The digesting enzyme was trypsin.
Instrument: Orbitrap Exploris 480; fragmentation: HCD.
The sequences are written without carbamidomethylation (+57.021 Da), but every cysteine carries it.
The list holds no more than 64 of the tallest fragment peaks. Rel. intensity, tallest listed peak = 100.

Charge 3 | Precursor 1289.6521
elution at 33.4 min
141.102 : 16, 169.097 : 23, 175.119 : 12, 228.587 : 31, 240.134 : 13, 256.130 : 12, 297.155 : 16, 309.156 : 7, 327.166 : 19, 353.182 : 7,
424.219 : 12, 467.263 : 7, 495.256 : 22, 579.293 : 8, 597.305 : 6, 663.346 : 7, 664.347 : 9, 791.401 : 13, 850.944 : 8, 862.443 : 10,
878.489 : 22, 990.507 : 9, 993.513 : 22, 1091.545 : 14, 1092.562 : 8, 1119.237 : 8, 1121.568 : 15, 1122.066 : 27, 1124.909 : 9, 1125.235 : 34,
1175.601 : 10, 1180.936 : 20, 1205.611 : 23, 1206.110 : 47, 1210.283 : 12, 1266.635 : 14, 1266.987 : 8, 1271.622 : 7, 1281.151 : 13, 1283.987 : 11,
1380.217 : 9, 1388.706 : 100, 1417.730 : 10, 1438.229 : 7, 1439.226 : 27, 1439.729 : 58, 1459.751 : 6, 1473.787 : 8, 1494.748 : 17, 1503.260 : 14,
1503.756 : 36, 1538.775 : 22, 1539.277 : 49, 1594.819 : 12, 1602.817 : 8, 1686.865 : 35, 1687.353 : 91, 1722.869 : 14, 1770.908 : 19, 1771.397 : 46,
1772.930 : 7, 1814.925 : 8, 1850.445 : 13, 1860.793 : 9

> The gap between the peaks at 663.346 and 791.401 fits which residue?
Gap of 128.055 observed, consistent with residue mass 128.059 for glutamine (Q).

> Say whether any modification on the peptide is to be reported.
Negative.

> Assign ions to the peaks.
141.102	a2
169.097	b2
175.119	y1
240.134	b3
256.130	int(PAS)
297.155	int(PAQ)
309.156	b4-18
327.166	b4
353.182	int(PASP)
424.219	b5
467.263	a6
495.256	b6
663.346	b8
791.401	b9
850.944	y13^2
862.443	b10
878.489	y6
990.507	b11
993.513	y7
1091.545	b12
1121.568	y19^2
1122.066	y19^2+i
1205.611	y21^2
1206.110	y21^2+i
1281.151	y23-17^2
1283.987	prec-17^3
1380.217	b29^2
1388.706	y25^2
1439.226	y26^2
1439.729	b16-18
1494.748	y27-17^2
1503.260	y27^2
1503.756	y27^2+i
1538.775	y28^2
1539.277	y28^2+i
1602.817	y29^2
1686.865	y31^2
1722.869	b19
1770.908	y33^2
1771.397	y33^2+i

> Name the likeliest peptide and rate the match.
APASPAPAQAQTPTPAPAPASSQAPLRPEDDILYQWR
P(correct): 0.98

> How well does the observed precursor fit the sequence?
That is an error of -1.1 ppm, since the calculated m/z is 1289.6535.

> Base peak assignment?
m/z 1388.706 is due to y25^2, that is, the last 25 residues (PTPAPAPASSQAPLRPEDDILYQWR), charge 2+.